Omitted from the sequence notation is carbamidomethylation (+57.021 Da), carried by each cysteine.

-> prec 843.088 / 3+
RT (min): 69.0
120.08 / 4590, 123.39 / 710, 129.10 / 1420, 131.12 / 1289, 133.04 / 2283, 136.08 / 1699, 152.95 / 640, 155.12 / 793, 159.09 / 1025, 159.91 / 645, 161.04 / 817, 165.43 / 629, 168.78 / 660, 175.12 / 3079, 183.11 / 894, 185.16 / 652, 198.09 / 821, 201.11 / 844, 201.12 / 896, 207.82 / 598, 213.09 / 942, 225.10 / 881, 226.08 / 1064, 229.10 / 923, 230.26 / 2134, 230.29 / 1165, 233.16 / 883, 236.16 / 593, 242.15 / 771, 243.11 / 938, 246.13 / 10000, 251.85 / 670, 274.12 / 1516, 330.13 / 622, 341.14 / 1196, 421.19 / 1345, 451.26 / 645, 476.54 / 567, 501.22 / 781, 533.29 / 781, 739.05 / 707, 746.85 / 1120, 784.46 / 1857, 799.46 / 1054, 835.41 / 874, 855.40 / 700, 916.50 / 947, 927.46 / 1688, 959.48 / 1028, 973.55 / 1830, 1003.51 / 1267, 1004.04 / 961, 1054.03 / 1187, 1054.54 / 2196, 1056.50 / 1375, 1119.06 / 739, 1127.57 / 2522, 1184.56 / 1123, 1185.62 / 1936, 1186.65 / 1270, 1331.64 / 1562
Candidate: CLFTCYDLLRPDVVLETAWR
ID confidence: 90%
Alternatives: none
Molecular formula: C114H175N29O32S2
Monoisotopic mass: 2526.2399 Da
Intensity explained: 47%
Bond coverage: 8 of 19
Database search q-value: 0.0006
Observed mass: 2526.242 Da
Cleavage: one end was not made by the enzyme
Stretches of unproven order: C1-L2, C5-D7, L8-R10, P11-D12, V13-E16, T17-W19
Ion assignments: {"y1": 175.12, "y4": 533.29, "y8": 973.55, "y10": 1185.62, "y13^2": 784.46, "y16^2": 1003.51, "y17^2": 1054.03, "y18^2": 1127.57, "b2": 274.12, "b3": 421.19, "y18-NH3^2": 1119.06, "a1": 133.04, "a2": 246.13, "PD internal": 213.09, "Imm-F": 120.08, "Imm-Y": 136.08, "Imm-W": 159.09}

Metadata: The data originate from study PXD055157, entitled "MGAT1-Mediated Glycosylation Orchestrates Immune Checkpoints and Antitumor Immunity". Organism: Homo sapiens. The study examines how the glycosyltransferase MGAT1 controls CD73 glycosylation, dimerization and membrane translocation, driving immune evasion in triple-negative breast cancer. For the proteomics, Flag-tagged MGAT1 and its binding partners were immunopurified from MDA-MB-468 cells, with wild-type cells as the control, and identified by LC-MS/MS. Digestion enzyme: trypsin. Spectra from Q Exactive Plus, fragmentation method HCD.